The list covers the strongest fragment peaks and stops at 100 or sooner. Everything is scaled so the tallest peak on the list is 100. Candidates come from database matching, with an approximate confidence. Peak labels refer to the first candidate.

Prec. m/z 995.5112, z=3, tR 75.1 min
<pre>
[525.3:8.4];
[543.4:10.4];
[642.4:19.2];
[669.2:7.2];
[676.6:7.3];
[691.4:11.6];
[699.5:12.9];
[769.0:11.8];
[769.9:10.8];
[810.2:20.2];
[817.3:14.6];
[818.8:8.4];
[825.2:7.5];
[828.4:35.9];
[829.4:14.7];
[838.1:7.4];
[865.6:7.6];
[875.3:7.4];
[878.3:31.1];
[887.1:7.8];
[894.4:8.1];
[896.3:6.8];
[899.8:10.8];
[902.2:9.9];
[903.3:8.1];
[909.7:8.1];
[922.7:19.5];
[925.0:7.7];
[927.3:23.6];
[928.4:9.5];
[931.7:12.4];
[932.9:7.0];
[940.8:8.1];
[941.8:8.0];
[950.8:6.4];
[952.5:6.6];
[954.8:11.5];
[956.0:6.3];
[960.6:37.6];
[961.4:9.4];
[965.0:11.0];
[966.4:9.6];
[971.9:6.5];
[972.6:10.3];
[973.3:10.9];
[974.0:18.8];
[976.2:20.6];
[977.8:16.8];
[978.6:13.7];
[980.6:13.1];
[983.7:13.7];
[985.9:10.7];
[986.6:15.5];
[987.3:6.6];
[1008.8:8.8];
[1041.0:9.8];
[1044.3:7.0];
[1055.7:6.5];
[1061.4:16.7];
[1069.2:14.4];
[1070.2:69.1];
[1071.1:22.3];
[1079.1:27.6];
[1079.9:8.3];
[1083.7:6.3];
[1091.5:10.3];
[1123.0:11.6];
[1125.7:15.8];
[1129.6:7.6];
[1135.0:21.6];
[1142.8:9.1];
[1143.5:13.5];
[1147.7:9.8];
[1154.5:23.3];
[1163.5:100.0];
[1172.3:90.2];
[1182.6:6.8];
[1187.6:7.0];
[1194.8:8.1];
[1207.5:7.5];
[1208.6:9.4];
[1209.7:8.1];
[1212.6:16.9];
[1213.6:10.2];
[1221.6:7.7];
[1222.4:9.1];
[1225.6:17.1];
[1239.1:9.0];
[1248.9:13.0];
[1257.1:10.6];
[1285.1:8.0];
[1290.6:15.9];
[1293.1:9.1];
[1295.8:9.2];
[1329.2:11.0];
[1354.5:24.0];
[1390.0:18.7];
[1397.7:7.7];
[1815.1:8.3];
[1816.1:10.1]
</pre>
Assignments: {"y6+": 691.4, "y8+": 875.3, "y12+": 1187.6, "y19++": 931.7, "y22++": 1079.1, "y23++": 1143.5, "y24++": 1172.3, "y25++": 1221.6, "y26++": 1257.1, "y27++": 1293.1, "b6+": 543.4, "b7+": 642.4, "b8+": 699.5, "b9+": 828.4, "b19++": 899.8, "b23++": 1055.7, "b25++": 1147.7, "b26++": 1225.6, "b27++": 1290.6, "b28++": 1354.5, "b29++": 1390.0, "y20-H2O++": 971.9, "y22-H2O++": 1070.2, "y29-H2O++": 1397.7, "b6-H2O+": 525.3, "b9+ M+1": 829.4}
Ranked matches:
  TADIAAVGEPVVGTQAMGEAVAAALREQATS (confidence 0.99)
PTMs: none | Chemical formula: C125H210N36O46S | Theoretical neutral mass: 2983.4921 Da | Error: +6.6 ppm | Intensity explained: 34% | Cleavages seen: 14 of 30 | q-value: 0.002 | From protein: 3-isopropylmalate dehydrogenase (leuB, A0A1E7YRG8) | Position in protein: 330-360 | Species: Acidithiobacillus caldus | Neutral mass: 2983.512 Da

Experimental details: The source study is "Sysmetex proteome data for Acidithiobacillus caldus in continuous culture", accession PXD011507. Source organism: Acidithiobacillus caldus. Enzyme used for proteolysis: trypsin. Which instrument and fragmentation? LTQ Orbitrap Elite and CID. Expect fragment mass errors of up to 0.5 m/z.